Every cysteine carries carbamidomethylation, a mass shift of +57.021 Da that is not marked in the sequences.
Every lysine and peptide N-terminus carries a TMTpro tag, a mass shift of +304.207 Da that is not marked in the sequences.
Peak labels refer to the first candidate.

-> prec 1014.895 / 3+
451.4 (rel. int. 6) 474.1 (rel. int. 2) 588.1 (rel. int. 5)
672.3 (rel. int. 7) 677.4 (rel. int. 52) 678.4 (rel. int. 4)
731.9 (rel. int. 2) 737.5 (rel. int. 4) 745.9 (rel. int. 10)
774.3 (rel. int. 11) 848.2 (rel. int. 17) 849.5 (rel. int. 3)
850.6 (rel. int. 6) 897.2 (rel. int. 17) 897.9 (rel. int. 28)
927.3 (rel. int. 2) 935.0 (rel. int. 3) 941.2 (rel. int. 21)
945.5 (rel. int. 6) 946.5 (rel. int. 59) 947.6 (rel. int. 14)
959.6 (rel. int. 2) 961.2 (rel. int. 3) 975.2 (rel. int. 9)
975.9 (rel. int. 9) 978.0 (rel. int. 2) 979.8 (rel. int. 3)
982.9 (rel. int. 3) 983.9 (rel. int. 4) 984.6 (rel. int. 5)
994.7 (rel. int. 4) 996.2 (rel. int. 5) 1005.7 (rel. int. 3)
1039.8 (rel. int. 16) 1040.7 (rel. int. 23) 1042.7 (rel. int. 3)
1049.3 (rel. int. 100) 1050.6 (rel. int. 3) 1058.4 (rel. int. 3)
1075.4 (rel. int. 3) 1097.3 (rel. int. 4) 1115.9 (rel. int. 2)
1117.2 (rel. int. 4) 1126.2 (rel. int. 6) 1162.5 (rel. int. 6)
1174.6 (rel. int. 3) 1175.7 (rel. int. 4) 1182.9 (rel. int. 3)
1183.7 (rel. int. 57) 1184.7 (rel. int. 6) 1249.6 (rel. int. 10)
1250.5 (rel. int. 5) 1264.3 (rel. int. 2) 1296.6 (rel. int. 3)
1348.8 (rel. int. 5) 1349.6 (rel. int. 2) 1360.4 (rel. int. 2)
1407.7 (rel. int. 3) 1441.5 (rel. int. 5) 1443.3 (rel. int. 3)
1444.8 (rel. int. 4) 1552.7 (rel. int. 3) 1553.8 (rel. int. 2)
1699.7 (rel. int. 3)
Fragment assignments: 451.4 is y1; 677.4 is y3; 849.5 is y5; 946.5 is y6; 1075.4 is y7; 1162.5 is y8; 1249.6 is y9; 1552.7 is y12; 1699.7 is y13; 737.5 is b1; 850.6 is b2; 1175.7 is b5; 745.9 is b8++; 848.2 is b10++; 897.9 is b11++; 941.2 is b12++; 984.6 is b13++; 1049.3 is b14++; 1126.2 is b16++; 1183.7 is b17++; 1296.6 is b19++; 774.3 is b9++ or y4-H2O; 975.9 is b13-H2O++ or b13-NH3++; 678.4 is y3 isotope; 1250.5 is y9 isotope; 1553.8 is y12 isotope
Candidate: KLPNNPAFGFVSSEPGDPEK
Estimated confidence: almost certain, 99%
Mods: only the fixed ones
Formula: C120[13C]21H219N27[15N]6O40
Monoisotopic mass: 3041.6644 Da
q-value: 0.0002
From protein: Microtubule cross-linking factor 2 (MTCL2, O94964)
Residues: 1190-1209
Neutral mass: 3041.663 Da

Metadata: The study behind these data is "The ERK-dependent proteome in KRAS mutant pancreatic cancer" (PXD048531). Organism: Homo sapiens. Recorded for this sample: material: cultured cells; health: pancreatic ductal adenocarcinoma (KRAS mutant); extract: total peptides (global proteome); multiplexed conditions: SCH772984 1 uM vs vehicle (DMSO), 1 h and 24 h; fraction: 16. Protein digestion was performed with trypsin. The spectra come from Orbitrap Fusion Lumos, and fragmentation was by CID. Low-resolution MS/MS; allow 0.5 m/z on fragment masses.